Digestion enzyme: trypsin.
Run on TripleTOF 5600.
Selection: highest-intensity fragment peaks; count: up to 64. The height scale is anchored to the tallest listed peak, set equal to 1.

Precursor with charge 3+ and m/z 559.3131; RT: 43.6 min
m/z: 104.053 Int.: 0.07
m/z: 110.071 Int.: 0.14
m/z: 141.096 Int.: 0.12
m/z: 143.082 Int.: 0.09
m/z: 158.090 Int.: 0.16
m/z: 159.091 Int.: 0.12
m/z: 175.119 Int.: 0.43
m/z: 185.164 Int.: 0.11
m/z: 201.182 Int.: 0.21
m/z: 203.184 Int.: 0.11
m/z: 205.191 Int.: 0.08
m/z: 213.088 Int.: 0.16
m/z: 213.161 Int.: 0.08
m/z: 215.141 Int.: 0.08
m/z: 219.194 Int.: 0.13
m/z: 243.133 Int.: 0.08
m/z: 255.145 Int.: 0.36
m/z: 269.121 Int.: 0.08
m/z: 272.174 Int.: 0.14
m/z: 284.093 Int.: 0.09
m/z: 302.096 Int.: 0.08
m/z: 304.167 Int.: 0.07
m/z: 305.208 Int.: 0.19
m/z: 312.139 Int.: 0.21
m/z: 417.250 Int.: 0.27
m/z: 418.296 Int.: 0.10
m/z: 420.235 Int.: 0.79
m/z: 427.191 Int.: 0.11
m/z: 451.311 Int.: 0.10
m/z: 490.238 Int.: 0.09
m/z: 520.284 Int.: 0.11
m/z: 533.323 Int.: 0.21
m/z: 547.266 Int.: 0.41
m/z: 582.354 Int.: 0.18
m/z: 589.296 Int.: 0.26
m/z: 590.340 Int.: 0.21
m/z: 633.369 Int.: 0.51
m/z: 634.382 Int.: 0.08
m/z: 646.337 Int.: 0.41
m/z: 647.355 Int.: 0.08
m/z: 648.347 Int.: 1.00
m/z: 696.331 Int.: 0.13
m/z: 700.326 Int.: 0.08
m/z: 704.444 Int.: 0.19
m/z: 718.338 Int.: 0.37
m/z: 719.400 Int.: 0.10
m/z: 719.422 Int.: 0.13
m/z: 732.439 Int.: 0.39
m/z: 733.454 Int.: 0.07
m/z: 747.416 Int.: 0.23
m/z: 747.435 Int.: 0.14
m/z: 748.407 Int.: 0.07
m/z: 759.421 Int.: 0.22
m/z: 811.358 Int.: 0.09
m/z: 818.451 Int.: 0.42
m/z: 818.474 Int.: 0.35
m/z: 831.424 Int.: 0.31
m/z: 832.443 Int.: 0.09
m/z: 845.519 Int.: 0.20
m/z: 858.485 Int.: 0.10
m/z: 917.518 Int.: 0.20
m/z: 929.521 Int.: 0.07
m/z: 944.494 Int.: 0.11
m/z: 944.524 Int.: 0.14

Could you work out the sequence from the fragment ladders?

The 3+ precursor at m/z 559.3131 corresponds to a neutral mass of 1674.917 Da.

The y ladder begins at 19.018 (water plus a proton) and is read from the C-terminus:
y1 175.119: +156.101 = R
y2 272.174: +97.055 = P
y4 490.238: +218.064 = maybe A + M(+15.99), or M + S; order not shown
y5 547.266: +57.028 = G
y6 646.337: +99.071 = V
y7 759.421: +113.084 = L/I
y8 858.485: +99.064 = V
y9 929.521: +71.036 = A
Taking the last y ion from MH+ leaves 746.40 = a gap, not read here

Reading from the N-terminal end, the b series starts at a proton (1.007):
b1 420.235: +419.228 = D with the terminal +304.21
b2 533.323: +113.088 = L/I
b3 648.347: +115.024 = D
b4 747.416: +99.069 = V
b5 818.451: +71.035 = A
b6 917.518: +99.067 = V

Combined: (+304.21)-DLDVAVLVG[gap 218.064]PR. These steps give only the mass of each gap. L is written for L/I.

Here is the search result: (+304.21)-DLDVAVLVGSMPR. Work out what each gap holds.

218.064 Da is SM, whose residues add up to 218.073.
Total: 1674.928 Da calculated, 1674.917 Da from the precursor.

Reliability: 99%
Matched peaks:
  648.347 b3
  420.235 b1
  175.119 y1
  818.451 b5
  547.266 y5
  646.337 y6
  255.145 y2-NH3
  747.416 b4
  759.421 y7
  533.323 b2
  917.518 b6
  158.090 y1-NH3
  272.174 y2
  719.422 a4
  185.164 VL-CO internal
  858.485 y8
  490.238 y4
  213.161 VL internal
  929.521 y9
  104.053 imm. M